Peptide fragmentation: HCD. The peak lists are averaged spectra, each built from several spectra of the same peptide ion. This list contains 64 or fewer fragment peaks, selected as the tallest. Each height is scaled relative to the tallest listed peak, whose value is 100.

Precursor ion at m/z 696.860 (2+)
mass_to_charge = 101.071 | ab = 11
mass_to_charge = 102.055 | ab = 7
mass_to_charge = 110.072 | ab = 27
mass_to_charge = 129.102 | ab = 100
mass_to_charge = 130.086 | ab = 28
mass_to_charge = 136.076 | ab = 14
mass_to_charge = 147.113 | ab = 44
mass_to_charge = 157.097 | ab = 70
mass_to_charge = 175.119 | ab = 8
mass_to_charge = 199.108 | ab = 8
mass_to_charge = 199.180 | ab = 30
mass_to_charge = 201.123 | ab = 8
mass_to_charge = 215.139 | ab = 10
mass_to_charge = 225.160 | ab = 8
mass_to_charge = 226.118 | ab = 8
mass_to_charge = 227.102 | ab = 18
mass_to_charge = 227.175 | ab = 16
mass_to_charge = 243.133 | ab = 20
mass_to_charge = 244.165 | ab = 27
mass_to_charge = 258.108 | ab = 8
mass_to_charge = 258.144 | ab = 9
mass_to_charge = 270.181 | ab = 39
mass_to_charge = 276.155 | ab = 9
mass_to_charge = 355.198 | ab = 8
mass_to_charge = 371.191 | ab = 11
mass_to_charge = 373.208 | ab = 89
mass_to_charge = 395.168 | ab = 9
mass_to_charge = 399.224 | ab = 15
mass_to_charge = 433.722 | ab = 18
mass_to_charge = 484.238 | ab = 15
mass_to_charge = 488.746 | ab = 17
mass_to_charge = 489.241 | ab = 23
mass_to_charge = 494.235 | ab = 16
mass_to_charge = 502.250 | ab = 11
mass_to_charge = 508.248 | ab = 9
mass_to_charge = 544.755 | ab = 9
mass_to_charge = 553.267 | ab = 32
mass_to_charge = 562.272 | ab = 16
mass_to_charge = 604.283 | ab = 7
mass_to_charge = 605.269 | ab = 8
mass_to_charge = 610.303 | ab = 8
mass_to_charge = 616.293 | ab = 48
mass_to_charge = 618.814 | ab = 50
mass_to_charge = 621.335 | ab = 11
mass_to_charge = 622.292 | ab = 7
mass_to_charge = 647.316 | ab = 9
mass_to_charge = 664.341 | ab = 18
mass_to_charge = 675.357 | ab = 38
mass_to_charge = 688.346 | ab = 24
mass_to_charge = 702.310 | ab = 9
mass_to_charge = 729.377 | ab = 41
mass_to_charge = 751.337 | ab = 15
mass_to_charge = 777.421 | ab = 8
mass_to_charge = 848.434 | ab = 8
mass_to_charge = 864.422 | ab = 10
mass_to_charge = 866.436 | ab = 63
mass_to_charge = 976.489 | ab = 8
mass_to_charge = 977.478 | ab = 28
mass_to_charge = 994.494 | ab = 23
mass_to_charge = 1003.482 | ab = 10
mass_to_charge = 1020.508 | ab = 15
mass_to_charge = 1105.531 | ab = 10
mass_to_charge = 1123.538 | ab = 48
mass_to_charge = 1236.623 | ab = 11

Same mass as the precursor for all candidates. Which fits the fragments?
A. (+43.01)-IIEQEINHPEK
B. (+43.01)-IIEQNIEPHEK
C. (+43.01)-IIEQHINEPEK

C
Per candidate, the matched b and y ions number 14 for A, 12 for B and 19 for C.

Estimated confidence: confident
Peak assignments: 147.113 [y1], 276.155 [y2], 373.208 [y3], 502.250 [y4], 616.293 [y5], 729.377 [y6], 866.436 [y7], 433.722 [y7++], 994.494 [y8], 1123.538 [y9], 562.272 [y9++], 1236.623 [y10], 618.814 [y10++], 157.097 [b1], 270.181 [b2], 399.224 [b3], 664.341 [b5], 777.421 [b6], 1020.508 [b8], 130.086 [y1-NH3], 258.144 [y2-H2O], 355.198 [y3-H2O], 484.238 [y4-H2O], 976.489 [y8-H2O], 488.746 [y8-H2O++], 489.241 [y8-NH3++], 1105.531 [y9-H2O], 553.267 [y9-H2O++], 610.303 [y10-NH3++], 647.316 [b5-NH3], 1003.482 [b8-NH3], 129.102 [a1], 688.346 [precursor-NH3++], 199.108 [internal-EP-CO], 215.139 [internal-IE-CO], 227.102 [internal-EP], 243.133 [internal-IE], 258.108 [internal-EQ], 371.191 [internal-IEQ], 395.168 [internal-EQH], 494.235 [internal-HINE], 508.248 [internal-IEQH], 101.071 [Q immonium], 102.055 [E immonium], 110.072 [H immonium]